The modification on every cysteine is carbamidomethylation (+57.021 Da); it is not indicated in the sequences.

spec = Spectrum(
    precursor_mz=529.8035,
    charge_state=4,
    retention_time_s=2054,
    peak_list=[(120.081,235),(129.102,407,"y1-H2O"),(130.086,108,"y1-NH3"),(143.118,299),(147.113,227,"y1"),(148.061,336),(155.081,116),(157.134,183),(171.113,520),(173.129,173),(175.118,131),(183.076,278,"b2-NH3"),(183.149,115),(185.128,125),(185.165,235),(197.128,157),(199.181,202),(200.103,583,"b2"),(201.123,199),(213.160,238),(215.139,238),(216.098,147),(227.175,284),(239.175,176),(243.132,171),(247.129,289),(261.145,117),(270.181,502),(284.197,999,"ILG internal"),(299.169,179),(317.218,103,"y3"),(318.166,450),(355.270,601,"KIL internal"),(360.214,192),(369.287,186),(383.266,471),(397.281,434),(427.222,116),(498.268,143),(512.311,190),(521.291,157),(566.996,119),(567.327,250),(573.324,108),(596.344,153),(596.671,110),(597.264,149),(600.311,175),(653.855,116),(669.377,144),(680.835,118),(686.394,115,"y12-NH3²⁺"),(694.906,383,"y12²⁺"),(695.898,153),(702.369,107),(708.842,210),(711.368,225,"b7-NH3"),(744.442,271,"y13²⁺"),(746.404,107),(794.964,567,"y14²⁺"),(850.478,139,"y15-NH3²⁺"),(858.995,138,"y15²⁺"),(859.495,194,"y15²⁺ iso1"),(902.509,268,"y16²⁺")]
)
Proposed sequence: AQLSQTVQSRLVSCKILGK
P(correct): 0.90
Elemental formula: C90H162N28O28S | Error: +0.7 ppm | Bonds covered: 8 of 18 | Observed mass: 2115.185 Da | Order taken from the database: A1-Q2, Q8-I16, L17-G18

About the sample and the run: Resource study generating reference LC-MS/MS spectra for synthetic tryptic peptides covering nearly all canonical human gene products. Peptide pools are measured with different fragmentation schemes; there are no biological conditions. Sample details: run type: standard. Fragmentation method: HCD. No biological sample was used; the peptides were synthesised.